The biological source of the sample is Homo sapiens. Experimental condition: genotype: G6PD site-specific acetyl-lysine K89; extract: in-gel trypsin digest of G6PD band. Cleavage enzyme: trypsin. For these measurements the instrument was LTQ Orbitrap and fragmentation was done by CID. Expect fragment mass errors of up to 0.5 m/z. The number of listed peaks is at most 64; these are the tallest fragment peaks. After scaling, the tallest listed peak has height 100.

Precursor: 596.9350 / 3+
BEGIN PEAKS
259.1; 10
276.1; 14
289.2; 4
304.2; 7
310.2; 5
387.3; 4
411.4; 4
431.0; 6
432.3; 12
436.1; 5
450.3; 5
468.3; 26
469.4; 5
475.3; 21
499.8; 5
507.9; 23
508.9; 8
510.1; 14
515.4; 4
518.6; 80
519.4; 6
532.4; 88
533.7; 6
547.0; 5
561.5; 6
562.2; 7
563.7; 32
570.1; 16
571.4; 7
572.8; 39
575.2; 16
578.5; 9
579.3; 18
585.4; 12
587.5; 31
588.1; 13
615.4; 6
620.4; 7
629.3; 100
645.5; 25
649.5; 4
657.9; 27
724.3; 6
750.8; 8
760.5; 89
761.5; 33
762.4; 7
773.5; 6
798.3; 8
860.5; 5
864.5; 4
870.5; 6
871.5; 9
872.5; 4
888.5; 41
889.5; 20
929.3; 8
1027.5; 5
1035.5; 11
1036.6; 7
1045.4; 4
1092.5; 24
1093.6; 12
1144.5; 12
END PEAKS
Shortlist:
#1 NIH[+57.0215]ESC[+57.0215]MSQIGWNR | 0.30
#2 [+57.0215]-NIHESC[+57.0215]MSQIGWNR | 0.20
#3 NIHE[+57.0215]SC[+57.0215]MSQIGWNR | 0.20
#4 other | 0.30
Localization is not certain.
Interpreted peaks (top candidate): 276.1 b4++, 289.2 y2, 387.3 y6++, 431.0 y7++, 475.3 y3, 532.4 y4, 572.8 b9++, 629.3 b10++, 645.5 y5, 657.9 b11++, 750.8 b12++, 773.5 y6, 798.3 b6, 860.5 y7, 929.3 b7, 1144.5 b9